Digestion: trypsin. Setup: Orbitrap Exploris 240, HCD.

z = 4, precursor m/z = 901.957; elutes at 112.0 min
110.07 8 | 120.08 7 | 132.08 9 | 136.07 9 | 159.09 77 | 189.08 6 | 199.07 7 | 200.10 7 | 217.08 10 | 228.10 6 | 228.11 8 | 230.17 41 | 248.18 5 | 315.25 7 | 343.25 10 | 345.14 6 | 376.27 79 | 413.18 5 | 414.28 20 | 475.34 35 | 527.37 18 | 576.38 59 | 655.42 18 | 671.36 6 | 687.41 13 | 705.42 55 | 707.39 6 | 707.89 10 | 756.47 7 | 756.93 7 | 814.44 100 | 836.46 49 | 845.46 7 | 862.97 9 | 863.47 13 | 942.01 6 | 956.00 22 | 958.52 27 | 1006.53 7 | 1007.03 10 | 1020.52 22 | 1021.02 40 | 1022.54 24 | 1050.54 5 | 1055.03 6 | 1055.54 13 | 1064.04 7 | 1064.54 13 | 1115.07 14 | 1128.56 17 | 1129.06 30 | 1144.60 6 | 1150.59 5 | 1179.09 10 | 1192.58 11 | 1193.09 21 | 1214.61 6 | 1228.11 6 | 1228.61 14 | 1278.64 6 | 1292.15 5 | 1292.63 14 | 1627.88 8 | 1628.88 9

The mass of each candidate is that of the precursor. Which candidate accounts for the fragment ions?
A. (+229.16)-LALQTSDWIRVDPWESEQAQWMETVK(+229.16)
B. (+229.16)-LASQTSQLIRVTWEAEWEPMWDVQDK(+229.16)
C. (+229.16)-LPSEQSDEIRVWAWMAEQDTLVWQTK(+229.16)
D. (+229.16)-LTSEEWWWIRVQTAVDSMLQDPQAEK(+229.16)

The answer is A, (+229.16)-LALQTSDWIRVDPWESEQAQWMETVK(+229.16). The matched b and y ions number 24 for A, 5 for B, 3 for C and 2 for D.

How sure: secure
What each peak is:
- Imm-W, 159.09
- internal-TS, 189.08
- internal-ES-H2O, 199.07
- internal-QA, 200.10
- internal-ES, 217.08
- intact tag, 230.17
- a1+, 315.25
- b1+, 343.25
- internal-SEQ, 345.14
- y1+, 376.27
- internal-PWE, 413.18
- b2+, 414.28
- y2+, 475.34
- b3+, 527.37
- y3+, 576.38
- b4+, 655.42
- y4-H2O+, 687.41
- y4+, 705.42
- b10++, 707.39
- b10++ iso1, 707.89
- b5+, 756.47
- b11++, 756.93
- b12++, 814.44
- y5+, 836.46
- b13++, 862.97
- b13++ iso1, 863.47
- b14++, 956.00
- b7+, 958.52
- b15++, 1020.52
- b15++ iso1, 1021.02
- y6+, 1022.54
- b16-H2O++, 1055.03
- b16-NH3++, 1055.54
- b16++, 1064.04
- b16++ iso1, 1064.54
- b17++, 1128.56
- b17++ iso1, 1129.06
- b8+, 1144.60
- y7+, 1150.59
- b18++, 1192.58
- b18++ iso1, 1193.09
- b19++, 1228.11
- b19++ iso1, 1228.61
- b12+, 1627.88
- b12+ iso1, 1628.88